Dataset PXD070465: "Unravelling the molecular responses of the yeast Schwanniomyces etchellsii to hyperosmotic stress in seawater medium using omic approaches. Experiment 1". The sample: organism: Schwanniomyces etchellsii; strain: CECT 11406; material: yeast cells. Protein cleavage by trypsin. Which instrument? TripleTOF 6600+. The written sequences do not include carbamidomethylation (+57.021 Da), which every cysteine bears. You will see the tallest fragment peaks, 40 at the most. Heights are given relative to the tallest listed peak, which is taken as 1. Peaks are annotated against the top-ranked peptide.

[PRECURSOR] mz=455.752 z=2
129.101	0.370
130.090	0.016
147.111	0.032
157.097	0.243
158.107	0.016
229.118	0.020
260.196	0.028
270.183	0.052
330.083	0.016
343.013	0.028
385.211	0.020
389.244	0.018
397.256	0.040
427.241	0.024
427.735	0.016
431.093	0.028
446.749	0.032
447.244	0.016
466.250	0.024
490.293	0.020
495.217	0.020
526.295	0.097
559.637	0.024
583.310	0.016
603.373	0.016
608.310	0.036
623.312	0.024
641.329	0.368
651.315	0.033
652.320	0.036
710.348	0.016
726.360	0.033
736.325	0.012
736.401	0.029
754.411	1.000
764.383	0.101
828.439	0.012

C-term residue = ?
It is lysine (K).

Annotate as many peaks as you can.
147.111,y1
260.196,y2
397.256,y3
526.295,y4
641.329,y5
754.411,y6
427.241,y7++
157.097,b2
270.183,b3
385.211,b4
651.315,b6
764.383,b7
623.312,y5-H2O
736.401,y6-H2O
129.101,a2
446.749,precursor-H2O++
447.244,precursor-NH3++
229.118,int LD
495.217,int LDEH

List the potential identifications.
GVLDEHLK
Posterior probability: 0.99
Also possible: n/a